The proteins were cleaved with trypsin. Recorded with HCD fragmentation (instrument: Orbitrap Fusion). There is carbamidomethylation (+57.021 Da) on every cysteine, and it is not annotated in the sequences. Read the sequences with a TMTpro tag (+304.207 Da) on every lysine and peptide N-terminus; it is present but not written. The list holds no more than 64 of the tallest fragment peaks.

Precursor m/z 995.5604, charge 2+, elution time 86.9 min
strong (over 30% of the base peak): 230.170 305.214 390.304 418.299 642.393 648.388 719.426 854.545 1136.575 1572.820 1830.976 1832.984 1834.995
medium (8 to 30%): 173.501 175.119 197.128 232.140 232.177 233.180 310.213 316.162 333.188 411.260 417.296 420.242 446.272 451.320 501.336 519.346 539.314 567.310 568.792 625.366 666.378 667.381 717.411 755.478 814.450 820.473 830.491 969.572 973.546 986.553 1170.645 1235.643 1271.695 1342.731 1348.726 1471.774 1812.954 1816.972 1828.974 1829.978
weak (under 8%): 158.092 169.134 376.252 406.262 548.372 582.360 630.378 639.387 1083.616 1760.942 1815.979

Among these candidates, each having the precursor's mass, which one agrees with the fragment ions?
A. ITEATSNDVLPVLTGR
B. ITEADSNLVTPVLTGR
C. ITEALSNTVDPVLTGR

A fits best. Matches (b and y ions) = 22 for A, 15 for B and 15 for C.

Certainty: confident
Interpreted peaks: 158.092 -> y1-NH3; 169.134 -> PV-CO internal; 175.119 -> y1; 197.128 -> PV internal; 232.140 -> y2; 305.214 -> tag ion; 310.213 -> VLP internal; 316.162 -> y3-NH3; 333.188 -> y3; 390.304 -> a1; 411.260 -> PVLT internal; 418.299 -> b1; 446.272 -> y4; 501.336 -> b2-H2O; 519.346 -> b2; 625.366 -> y6-NH3; 630.378 -> b3-H2O; 642.393 -> y6; 648.388 -> b3; 719.426 -> b4; 755.478 -> y7; 820.473 -> b5; 854.545 -> y8; 969.572 -> y9; 986.553 -> precursor-H2O²⁺; 1083.616 -> y10; 1136.575 -> b8; 1170.645 -> y11; 1235.643 -> b9; 1271.695 -> y12; 1342.731 -> y13; 1348.726 -> b10; 1471.774 -> y14; 1572.820 -> y15